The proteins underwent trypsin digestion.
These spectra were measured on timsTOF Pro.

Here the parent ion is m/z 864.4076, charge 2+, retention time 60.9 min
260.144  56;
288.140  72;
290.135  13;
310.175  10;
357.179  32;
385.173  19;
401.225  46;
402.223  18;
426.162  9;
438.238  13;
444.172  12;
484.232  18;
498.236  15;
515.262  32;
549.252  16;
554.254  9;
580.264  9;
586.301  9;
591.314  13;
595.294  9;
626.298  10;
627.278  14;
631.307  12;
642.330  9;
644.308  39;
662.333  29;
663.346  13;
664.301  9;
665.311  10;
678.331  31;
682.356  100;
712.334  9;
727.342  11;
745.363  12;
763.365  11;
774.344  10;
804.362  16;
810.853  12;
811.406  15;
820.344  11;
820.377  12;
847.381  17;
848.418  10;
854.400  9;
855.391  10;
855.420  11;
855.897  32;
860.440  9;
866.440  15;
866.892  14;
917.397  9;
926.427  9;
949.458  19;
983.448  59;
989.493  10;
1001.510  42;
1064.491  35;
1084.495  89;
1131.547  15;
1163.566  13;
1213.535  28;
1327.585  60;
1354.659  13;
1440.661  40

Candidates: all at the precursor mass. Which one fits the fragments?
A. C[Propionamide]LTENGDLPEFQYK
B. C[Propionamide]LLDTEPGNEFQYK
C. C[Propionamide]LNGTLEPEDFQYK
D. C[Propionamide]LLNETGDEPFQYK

D
Per candidate, the matched b and y ions number 6 for A, 7 for B, 5 for C and 17 for D.

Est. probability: 99%
Assignments: y2 +YK at 310.175 | y3 +Q at 438.238 | y5 +PF at 682.356 | y6 +E at 811.406 | y7 +D at 926.427 | y8 +G at 983.448 | y9 +T at 1084.495 | y10 +E at 1213.535 | y11 +N at 1327.585 | y11++ at 664.301 | y12 +L at 1440.661 | b2 +C[Propionamide]L at 288.140 | b3 +L at 401.225 | b4 +N at 515.262 | b5 +E at 644.308 | b6 +T at 745.363 | b8 +GD at 917.397 | y12-NH3++ at 712.334 | b4-NH3 at 498.236 | b5-H2O at 626.298 | b5-NH3 at 627.278 | b6-H2O at 727.342 | a2 at 260.144 | p-H2O++ at 855.391 | p-NH3++ at 855.897 | internal LNE at 357.179